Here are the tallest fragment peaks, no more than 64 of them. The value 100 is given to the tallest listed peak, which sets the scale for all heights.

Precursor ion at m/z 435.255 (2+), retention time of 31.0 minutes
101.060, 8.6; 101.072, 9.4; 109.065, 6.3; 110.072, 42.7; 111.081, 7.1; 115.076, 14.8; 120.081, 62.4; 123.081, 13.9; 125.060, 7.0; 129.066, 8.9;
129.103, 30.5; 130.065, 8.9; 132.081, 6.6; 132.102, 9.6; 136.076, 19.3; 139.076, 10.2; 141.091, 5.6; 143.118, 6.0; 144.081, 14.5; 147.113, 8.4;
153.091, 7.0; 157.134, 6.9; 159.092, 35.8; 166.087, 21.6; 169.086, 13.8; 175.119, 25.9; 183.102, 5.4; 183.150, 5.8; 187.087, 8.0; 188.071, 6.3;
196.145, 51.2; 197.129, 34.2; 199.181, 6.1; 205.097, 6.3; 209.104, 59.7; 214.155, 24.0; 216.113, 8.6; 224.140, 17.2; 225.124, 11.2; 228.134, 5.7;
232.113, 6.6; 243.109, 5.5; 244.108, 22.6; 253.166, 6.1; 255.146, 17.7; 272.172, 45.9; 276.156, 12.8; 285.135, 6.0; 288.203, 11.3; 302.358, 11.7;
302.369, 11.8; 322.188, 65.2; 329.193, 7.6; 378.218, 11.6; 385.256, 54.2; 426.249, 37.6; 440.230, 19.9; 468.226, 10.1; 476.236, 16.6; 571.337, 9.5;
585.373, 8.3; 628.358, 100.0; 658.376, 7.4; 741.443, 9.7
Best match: QLGWLPR [very high]
Modified residues: none | Molecular formula: C41H64N12O9 | Theoretical neutral mass: 868.4919 Da | Bond coverage: 6 of 6 | From protein: Probable potassium transport system protein Kup 3 (kup3, Q5ZSY2) | Protein positions: 323-329 | Measured neutral mass: 868.495 Da | Specificity: one end was not made by the enzyme
Matched peaks: a1+ = 101.072 | imm W = 159.092 | y1+ = 175.119 | a2+ = 214.155 | b2-H2O+ = 224.140 | b2-NH3+ = 225.124 | y2-NH3+ = 255.146 | y2+ = 272.172 | y3+ = 385.256 | parent-H2O++ = 426.249 | b4-NH3+ = 468.226 | y4+ = 571.337 | y5+ = 628.358 | y6+ = 741.443

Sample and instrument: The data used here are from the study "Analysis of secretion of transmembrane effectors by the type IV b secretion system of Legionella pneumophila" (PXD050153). Origin (species): Legionella pneumophila. The sample was digested using trypsin. How were the spectra acquired? On Q Exactive, using HCD.